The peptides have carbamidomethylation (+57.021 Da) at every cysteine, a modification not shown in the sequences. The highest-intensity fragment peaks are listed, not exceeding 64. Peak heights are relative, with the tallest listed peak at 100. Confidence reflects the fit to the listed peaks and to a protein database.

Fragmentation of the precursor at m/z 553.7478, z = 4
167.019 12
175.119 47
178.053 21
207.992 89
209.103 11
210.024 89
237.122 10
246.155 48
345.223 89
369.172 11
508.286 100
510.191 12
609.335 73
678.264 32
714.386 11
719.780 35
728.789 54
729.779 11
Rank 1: ADAHDMGDADRAETFTYVAR
P(correct): 90%
PTMs: none; Molecular formula: C92H138N28O34S; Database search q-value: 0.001; Protein match: Xenobiotic reductase B (xenB, Q88PD0); Residues: 230-249; Protein's organism: Pseudomonas putida; Neutral mass: 2210.962 Da; Stretches of unproven order: A1-D5, M6-E13
Fragment annotation:
167.019 12 n/a
175.119 47 y1+
178.053 21 n/a
207.992 89 n/a
209.103 11 internal-AH
210.024 89 n/a
237.122 10 n/a
246.155 48 y2+
345.223 89 y3+
369.172 11 n/a
508.286 100 y4+
510.191 12 b5+
609.335 73 y5+
678.264 32 b13++
714.386 11 n/a
719.780 35 b14-H2O++
728.789 54 b14++
729.779 11 n/a

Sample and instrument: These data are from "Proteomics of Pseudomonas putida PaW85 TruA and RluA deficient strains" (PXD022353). The sample was taken from Pseudomonas putida KT2440. Sample conditions: strain: PaW85 (KT2440 isogenic); material: whole cells; genotype: truA deletion; medium: M9 glucose + casamino acids; time: mid-log phase. Digestion of the proteins employed trypsin. Mass spectrometer used: LTQ Orbitrap XL.